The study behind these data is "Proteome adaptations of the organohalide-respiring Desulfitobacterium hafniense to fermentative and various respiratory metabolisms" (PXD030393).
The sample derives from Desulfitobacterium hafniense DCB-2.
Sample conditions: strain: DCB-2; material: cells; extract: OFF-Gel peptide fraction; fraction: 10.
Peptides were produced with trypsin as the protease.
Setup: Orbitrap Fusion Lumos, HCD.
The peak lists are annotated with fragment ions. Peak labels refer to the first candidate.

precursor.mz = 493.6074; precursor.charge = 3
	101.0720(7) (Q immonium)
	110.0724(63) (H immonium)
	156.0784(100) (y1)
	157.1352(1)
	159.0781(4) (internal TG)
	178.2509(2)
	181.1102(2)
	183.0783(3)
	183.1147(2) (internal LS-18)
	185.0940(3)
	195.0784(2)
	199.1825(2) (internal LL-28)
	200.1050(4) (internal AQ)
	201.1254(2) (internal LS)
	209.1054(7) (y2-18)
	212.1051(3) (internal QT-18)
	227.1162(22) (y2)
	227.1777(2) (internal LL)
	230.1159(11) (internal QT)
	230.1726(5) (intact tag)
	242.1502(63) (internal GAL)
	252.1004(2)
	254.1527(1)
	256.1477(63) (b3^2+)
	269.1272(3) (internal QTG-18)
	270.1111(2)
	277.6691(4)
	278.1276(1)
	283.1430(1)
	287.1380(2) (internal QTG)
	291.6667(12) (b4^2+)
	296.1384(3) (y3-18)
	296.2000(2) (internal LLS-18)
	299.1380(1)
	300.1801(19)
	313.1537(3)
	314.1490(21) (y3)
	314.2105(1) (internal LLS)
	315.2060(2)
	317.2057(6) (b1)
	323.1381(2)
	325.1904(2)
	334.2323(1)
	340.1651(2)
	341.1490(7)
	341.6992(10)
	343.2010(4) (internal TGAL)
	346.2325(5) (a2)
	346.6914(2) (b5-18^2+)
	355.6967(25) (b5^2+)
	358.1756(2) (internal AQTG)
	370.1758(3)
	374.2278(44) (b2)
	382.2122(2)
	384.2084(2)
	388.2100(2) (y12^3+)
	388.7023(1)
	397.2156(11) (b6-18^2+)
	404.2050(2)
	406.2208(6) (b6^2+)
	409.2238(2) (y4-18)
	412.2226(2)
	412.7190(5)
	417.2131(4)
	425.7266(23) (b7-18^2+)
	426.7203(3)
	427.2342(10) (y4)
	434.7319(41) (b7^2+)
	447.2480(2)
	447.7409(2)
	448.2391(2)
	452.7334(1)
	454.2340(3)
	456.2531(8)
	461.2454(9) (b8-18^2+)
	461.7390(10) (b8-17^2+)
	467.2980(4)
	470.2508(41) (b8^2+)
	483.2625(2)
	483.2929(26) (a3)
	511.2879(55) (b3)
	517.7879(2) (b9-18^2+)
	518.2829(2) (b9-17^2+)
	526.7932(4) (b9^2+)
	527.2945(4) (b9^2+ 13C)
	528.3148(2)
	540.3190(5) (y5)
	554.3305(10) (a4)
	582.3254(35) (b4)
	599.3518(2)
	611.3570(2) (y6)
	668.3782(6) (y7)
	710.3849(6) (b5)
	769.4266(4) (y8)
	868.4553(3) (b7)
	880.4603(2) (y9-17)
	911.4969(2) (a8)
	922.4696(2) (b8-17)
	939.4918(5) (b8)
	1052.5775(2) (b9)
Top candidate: [TMT6plex]-SGHAQTGALLSAH
How sure: 99%
Modifications: a TMT 6/10/11-plex tag on the N-terminus
Formula: C60[13C]4H104N19[15N]O20
Calculated monoisotopic mass: 1477.7840 Da
Precursor error: +11.0 ppm
Intensity explained: 87%
Bonds covered: 12 of 12
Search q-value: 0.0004
Source protein: Metal dependent phosphohydrolase (Dhaf_3619, B8FQU9)
Location: 79-91
Protein's organism: Desulfitobacterium hafniense
Precursor neutral mass: 1477.800 Da
Specificity: one end was not made by the enzyme
Stretches of unproven order: none